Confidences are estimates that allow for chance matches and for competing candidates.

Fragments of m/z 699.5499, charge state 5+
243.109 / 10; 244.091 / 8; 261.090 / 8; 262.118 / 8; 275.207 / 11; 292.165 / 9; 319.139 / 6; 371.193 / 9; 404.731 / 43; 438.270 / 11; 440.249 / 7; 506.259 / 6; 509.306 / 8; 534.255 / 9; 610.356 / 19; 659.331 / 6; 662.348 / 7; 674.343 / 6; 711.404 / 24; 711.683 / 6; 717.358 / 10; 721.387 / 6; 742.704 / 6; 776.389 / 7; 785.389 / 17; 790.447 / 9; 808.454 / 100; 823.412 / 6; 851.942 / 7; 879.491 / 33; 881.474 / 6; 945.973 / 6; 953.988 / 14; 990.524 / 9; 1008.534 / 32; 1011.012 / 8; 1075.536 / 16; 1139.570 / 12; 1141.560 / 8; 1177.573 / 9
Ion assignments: 275.207 [y2], 438.270 [y3], 509.306 [y4], 610.356 [y5], 711.404 [y6], 808.454 [y7], 404.731 [y7++], 879.491 [y8], 440.249 [y8++], 1008.534 [y9], 1139.570 [y10], 262.118 [b3], 319.139 [b4], 953.988 [b18++], 1177.573 [b22++], 785.389 [b22+++], 790.447 [y7-H2O], 990.524 [y9-H2O], 243.109 [internal GGQ], 244.091 [internal NE], 261.090 [internal EM], 292.165 [internal YK], 371.193 [internal APTT], 534.255 [internal PTTAY], 662.348 [internal PTTAYK]
Candidate: GFGGQYGIQKDRVDKSAVGFNEMEAPTTAYKK with an M+1 precursor
Chance of being right: 90%
Mods: none
Theoretical neutral mass: 3491.7144 Da
Intensity explained: 80%
Bonds covered: 12 of 31
Protein match: Hematopoietic lineage cell-specific protein (HCLS1, P14317)
Protein positions: 193-224
Organism: Homo sapiens

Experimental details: The sample under study is from Homo sapiens. Recorded for this sample: clinical group: rheumatoid arthritis; material: CD14+ monocytes; method: LC-MS/MS Q Exactive. Enzyme: trypsin. Acquired with HCD fragmentation.